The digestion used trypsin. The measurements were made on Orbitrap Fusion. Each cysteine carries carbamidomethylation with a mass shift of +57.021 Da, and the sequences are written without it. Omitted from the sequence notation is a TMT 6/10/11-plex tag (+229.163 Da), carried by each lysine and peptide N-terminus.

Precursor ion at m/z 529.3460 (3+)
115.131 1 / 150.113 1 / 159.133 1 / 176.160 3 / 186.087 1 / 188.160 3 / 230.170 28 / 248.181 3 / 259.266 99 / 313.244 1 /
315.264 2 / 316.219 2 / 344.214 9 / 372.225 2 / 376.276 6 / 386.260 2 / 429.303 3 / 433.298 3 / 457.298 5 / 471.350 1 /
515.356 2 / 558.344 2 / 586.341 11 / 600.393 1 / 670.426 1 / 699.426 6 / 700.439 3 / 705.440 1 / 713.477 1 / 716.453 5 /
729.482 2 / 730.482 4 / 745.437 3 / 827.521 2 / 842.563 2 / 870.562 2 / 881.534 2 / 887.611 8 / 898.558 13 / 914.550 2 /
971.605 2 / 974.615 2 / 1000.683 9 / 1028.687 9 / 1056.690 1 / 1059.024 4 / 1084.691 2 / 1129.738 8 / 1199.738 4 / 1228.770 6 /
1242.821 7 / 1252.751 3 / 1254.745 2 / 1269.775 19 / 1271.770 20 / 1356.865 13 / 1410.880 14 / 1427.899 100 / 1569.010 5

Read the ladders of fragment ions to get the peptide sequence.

With m/z 529.3460 and charge 3+, the precursor has a neutral mass of 1585.016 Da.

Series: y; read from: C-terminus; start: water plus a proton (19.018):
y1 376.276: +357.258 = K(+229.16)
y2 433.298: +57.022 = G
y4 887.611: +454.313 = a gap consistent with K(+229.16) + P
y6 1129.738: +242.127 = a gap consistent with E + L/I
y7 1242.821: +113.083 = L/I
What remains between the final y ion and the whole peptide (MH+)? 343.20 = N with the terminal +229.16

From the N-terminus, the b series, with one proton (1.007) as its origin:
b1 344.214: +343.207 = N with the terminal +229.16
b2 457.298: +113.084 = L/I
b3 586.341: +129.043 = E
b4 699.426: +113.085 = L/I
b5 1056.690: +357.264 = K(+229.16)
From the end of the b ladder to the whole peptide (MH+, less water): 511.32 = unidentified residues

b 1056.690 plus y 433.298 differs from the neutral mass plus two protons by 97.04 = P

Peptide matched to the spectrum: NIELKPGK, computed mass 1585.017 Da. The mass differences alone cannot distinguish L from I.

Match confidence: 99%
Peaks accounted for:
- 376.28: y1
- 433.30: y2
- 887.61: y4
- 1129.74: y6
- 1242.82: y7
- 344.21: b1
- 457.30: b2
- 586.34: b3
- 699.43: b4
- 1056.69: b5
- 316.22: a1
- 429.30: a2
- 558.34: a3
- 1028.69: a5
- 230.17: whole tag